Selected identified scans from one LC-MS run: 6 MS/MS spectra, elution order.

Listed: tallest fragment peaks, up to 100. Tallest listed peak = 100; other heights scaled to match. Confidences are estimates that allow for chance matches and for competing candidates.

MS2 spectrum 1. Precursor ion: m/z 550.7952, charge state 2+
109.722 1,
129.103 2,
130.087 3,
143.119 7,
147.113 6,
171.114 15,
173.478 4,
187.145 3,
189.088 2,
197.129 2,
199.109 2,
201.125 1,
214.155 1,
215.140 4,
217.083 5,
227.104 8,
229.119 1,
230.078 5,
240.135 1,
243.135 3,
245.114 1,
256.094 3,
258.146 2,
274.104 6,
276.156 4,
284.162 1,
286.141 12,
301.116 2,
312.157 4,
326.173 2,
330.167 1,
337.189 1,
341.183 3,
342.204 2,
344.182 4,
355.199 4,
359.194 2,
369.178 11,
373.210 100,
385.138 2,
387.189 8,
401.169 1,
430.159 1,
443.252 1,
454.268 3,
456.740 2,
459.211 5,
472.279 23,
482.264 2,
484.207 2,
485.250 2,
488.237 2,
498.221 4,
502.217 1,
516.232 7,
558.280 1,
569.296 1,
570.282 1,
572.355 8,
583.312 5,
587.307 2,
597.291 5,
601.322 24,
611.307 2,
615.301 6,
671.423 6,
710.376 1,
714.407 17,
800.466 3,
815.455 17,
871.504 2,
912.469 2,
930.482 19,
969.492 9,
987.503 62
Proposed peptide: IGDTIEVPEK - 99%
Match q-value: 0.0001
Organism: Nitratidesulfovibrio vulgaris
Residues whose order the peaks leave open: none
Fragment matches:
- 373.21: y3
- 987.50: y9
- 601.32: y5
- 472.28: y4
- 930.48: y8
- 815.46: y7
- 714.41: y6
- 171.11: b2
- 286.14: b3
- 369.18: b4-H2O
- 969.49: y9-H2O
- 227.10: internal PE
- 387.19: b4
- 143.12: a2
- 147.11: y1
- 274.10: internal GDT
- 459.21: internal DTIE
- 583.31: y5-H2O
- 217.08: internal DT
- 344.18: internal TIE
- 276.16: y2
- 355.20: y3-H2O
- 312.16: internal DTI-H2O
- 215.14: internal TI
- 187.15: internal TI-CO
- 256.09: internal GDT-H2O
- 454.27: y4-H2O
- 243.14: internal IE
- 130.09: y1-NH3
- 189.09: internal DT-CO
- 258.15: a3
- 359.19: a4
- 199.11: internal PE-CO
- 456.74: y8-H2O^2
- 912.47: y8-H2O
- 197.13: internal VP
- 326.17: internal EVP
- 482.26: b5-H2O
- 485.25: y9-H2O^2
- 611.31: b6-H2O
- 342.20: internal IEV
- 129.10: y1-H2O
- 330.17: internal DTI
- 201.13: internal EV-CO
- 443.25: internal TIEV
- 229.12: internal EV
- 710.38: b7-H2O

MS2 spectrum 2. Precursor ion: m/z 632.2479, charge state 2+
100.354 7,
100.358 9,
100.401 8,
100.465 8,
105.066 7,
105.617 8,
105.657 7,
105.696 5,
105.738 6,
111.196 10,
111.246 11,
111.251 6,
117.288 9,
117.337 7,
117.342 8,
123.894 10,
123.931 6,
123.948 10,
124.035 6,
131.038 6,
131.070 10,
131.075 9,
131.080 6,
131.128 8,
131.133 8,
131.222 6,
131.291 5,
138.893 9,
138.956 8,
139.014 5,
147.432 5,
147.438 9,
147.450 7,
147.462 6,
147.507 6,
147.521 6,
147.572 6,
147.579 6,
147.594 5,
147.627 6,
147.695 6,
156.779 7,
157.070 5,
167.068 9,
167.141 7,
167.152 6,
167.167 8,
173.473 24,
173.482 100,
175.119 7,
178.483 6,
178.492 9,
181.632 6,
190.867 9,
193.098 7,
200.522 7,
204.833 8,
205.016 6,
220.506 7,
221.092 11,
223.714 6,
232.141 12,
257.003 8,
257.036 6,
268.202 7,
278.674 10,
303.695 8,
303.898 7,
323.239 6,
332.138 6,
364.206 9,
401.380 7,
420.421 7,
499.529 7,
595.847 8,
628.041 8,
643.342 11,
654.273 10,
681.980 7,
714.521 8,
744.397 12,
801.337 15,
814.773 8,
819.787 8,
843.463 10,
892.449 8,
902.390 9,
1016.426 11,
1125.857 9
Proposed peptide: SC[+57.0215]NTFFC[+57.0215]DGR - 90%
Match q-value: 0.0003
Organism: Nitratidesulfovibrio vulgaris
Residues whose order the peaks leave open: S1-C2, F6-D8
Fragment matches:
- 801.34: y6
- 232.14: y2
- 1016.43: y8
- 654.27: y5
- 902.39: y7
- 175.12: y1

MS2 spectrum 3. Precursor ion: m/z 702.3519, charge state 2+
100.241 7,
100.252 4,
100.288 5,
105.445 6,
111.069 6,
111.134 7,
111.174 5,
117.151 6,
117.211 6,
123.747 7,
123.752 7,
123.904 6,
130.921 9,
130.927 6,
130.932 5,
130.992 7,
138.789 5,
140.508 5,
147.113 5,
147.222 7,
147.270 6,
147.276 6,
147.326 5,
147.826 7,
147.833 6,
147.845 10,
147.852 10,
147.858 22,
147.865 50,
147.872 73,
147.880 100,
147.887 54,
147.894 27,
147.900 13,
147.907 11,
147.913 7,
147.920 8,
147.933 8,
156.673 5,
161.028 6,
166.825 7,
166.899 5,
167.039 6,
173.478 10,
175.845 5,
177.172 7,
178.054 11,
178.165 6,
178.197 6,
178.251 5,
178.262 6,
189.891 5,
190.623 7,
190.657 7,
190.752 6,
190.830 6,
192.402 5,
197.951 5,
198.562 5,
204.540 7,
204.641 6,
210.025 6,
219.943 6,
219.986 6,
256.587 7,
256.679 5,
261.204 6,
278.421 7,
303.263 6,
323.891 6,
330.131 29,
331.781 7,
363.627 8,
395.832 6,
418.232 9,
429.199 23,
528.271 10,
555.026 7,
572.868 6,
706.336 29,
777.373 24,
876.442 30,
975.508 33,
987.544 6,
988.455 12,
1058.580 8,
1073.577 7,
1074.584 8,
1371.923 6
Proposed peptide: DDVVVVAGIGC[+57.0215]SGR - 90%
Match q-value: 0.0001
Organism: Nitratidesulfovibrio vulgaris
Residues whose order the peaks leave open: D1-V3, G8-R14
Fragment matches:
- 975.51: y10
- 876.44: y9
- 330.13: b3
- 706.34: y7
- 777.37: y8
- 429.20: b4
- 528.27: b5
- 1074.58: y11

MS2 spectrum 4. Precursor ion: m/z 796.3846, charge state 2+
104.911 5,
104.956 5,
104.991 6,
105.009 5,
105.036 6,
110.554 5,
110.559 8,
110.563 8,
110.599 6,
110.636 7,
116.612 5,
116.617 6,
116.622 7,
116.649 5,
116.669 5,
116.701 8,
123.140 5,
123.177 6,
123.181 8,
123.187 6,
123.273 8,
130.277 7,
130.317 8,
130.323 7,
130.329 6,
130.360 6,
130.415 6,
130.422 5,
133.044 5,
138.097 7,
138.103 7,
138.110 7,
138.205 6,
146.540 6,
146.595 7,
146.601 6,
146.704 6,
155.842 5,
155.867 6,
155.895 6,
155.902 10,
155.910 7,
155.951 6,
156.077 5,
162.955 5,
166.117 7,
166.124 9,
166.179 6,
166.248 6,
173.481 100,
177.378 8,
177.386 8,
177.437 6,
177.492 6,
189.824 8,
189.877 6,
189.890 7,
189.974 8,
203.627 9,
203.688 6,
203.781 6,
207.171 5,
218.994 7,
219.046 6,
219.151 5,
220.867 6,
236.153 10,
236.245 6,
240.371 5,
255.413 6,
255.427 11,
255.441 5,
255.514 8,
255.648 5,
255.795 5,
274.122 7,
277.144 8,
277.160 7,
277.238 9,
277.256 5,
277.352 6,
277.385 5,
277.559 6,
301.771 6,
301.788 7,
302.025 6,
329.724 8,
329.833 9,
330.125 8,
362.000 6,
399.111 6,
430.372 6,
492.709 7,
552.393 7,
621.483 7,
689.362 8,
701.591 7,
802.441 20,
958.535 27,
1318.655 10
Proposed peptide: LC[+57.0215]C[+57.0215]EAGVITNDAIR - 90%
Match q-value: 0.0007
Organism: Nitratidesulfovibrio vulgaris
Residues whose order the peaks leave open: L1-C2, C3-A5, G6-V7, T9-R14
Fragment matches:
- 958.54: y9
- 802.44: y7
- 1318.66: y12
- 689.36: y6
- 274.12: b2
- 133.04: imm(C(cam))

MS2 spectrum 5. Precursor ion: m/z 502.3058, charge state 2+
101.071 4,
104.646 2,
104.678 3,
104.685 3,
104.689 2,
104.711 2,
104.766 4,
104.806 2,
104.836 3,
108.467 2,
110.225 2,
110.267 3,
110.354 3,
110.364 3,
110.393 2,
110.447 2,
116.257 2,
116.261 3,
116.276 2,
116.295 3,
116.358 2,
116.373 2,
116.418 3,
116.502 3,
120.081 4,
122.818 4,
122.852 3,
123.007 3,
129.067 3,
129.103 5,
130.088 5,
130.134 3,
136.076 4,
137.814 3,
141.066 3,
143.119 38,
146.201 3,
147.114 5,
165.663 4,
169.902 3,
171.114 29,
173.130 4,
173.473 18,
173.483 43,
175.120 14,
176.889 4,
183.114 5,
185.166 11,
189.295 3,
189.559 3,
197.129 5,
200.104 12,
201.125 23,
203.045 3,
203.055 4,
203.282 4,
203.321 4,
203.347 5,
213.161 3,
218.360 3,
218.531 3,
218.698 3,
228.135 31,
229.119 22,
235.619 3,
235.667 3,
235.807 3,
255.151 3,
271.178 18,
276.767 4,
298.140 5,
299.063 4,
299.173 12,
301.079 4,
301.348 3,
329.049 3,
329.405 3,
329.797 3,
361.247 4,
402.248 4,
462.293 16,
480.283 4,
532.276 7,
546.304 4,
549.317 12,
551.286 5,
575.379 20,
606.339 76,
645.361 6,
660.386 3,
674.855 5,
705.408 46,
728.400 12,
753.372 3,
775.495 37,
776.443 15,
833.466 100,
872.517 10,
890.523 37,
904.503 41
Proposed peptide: IDSLLTTLK - 99%
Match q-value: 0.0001
Organism: Nitratidesulfovibrio vulgaris
Residues whose order the peaks leave open: S3-L4, T7-L8
Fragment matches:
- 890.52: y8
- 775.50: y7
- 201.13: a2
- 229.12: b2
- 575.38: y5
- 462.29: y4
- 872.52: y8-H2O
- 129.10: y1-H2O
- 130.09: y1-NH3
- 298.14: b3-H2O
- 147.11: y1
- 361.25: y3

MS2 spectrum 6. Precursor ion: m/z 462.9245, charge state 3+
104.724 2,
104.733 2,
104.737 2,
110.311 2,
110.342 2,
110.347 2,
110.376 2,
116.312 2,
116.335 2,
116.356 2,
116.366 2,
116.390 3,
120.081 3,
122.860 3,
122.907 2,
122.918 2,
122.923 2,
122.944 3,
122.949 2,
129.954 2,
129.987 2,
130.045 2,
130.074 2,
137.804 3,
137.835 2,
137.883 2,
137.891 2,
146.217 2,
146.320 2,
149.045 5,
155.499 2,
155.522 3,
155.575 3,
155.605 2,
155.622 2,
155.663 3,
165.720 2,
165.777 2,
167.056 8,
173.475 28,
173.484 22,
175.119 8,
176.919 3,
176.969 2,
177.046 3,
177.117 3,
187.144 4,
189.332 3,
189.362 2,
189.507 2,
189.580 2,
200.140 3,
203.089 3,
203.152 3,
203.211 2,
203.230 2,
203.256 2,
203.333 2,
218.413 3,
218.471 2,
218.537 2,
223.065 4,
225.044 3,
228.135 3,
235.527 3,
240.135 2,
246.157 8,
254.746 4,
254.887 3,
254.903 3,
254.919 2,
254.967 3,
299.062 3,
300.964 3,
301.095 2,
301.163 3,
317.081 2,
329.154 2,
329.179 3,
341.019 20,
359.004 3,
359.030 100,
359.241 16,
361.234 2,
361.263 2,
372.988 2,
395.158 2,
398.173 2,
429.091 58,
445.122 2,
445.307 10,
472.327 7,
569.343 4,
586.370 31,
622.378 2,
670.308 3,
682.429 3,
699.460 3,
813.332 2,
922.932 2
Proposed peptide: GSLEEATINLLAR - 99%
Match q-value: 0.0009
Organism: Nitratidesulfovibrio vulgaris
Residues whose order the peaks leave open: G1-T7
Fragment matches:
- 586.37: y5
- 359.24: y3
- 246.16: y2
- 175.12: y1
- 472.33: y4
- 569.34: y5-NH3
- 699.46: y6
- 670.31: b7-H2O
- 682.43: y6-NH3
- 240.14: b3-H2O

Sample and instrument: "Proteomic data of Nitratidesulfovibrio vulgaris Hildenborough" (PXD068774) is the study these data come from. Sample organism: Nitratidesulfovibrio vulgaris str. Hildenborough. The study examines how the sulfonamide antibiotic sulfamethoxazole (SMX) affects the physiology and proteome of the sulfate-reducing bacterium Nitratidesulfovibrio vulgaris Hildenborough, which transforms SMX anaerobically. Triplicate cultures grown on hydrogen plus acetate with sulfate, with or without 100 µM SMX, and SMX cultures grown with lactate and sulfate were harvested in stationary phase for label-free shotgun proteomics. Sample details: strain: Hildenborough DSM 644; material: whole cell pellet; treatment: no sulfamethoxazole; dose: 0 µM; medium: hydrogen, acetate, sulfate; time: day 31, late stationary phase; extract: tryptic digest of crude extract. Proteins were proteolysed with trypsin. Tandem mass spectra were obtained on Orbitrap Fusion by means of HCD fragmentation.